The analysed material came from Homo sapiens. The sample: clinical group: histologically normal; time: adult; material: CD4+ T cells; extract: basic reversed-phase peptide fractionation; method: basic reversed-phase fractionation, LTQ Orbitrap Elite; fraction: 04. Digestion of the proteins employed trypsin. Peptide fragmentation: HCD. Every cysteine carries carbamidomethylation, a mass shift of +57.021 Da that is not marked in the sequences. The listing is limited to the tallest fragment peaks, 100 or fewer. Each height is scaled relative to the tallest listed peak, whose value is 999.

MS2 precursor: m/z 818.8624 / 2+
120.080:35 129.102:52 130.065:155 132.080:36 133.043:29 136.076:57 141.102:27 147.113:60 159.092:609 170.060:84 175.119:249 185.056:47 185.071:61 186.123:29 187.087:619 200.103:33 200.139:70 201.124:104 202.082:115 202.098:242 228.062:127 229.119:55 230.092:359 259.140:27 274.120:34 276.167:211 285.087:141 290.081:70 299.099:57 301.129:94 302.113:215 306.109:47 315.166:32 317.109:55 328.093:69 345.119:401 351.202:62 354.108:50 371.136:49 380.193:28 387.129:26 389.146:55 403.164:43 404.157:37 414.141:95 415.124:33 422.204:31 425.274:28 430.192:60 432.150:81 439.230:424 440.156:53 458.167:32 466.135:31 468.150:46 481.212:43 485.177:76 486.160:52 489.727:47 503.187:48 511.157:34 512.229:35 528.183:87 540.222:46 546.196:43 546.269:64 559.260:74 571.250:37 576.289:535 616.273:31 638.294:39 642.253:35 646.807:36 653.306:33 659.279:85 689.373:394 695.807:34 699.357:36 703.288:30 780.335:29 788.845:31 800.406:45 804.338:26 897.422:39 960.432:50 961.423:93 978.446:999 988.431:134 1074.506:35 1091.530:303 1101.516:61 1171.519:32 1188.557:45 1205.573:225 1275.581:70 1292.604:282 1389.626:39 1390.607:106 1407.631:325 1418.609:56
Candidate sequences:
* (+43.01)-WDSNICELHYTR: high, 99%
Modifications: carbamylation on the N-terminus | Monoisotopic mass: 1635.7100 Da | Share of listed intensity explained: 69% | Backbone bonds with an ion: 10 of 11 | Protein: E3 ubiquitin-protein ligase RNF213 (RNF213, Q63HN8) | Taxon: Homo sapiens | Residues the ladder does not order: C6-E7
Ions assigned:
mz,ion
978.45,y7+
159.09,immonium W
576.29,y4+
439.23,y3+
345.12,b2+
689.37,y5+
230.09,b1+
1407.63,y11+
1091.53,y8+
1292.60,y10+
175.12,y1+
202.10,a1+
1205.57,y9+
276.17,y2+
202.08,int. SN
1390.61,y11-NH3+
414.14,b3-H2O+
301.13,int. HY
961.42,y7-NH3+
528.18,b4-H2O+
659.28,b5+
432.15,b3+
559.26,y4-NH3+
1275.58,y10-NH3+
290.08,int. CE
546.27,y8++
430.19,int. DSNI
299.10,int. DSN-H2O
136.08,immonium Y
317.11,int. DSN
960.43,y7-H2O+
489.73,y7++
540.22,int. CELH
800.41,y6-H2O+
1188.56,y9-NH3+
403.16,int. ICE
481.21,y7-NH3++
546.20,b4+
1389.63,y11-H2O+
638.29,y10-NH3++
404.16,a3+
646.81,y10++
1074.51,y8-NH3+
642.25,b5-NH3+
274.12,int. IC
695.81,y11-NH3++
315.17,int. SNI
422.20,y3-NH3+
133.04,immonium C(cam)
380.19,int. ELH
259.14,y2-NH3+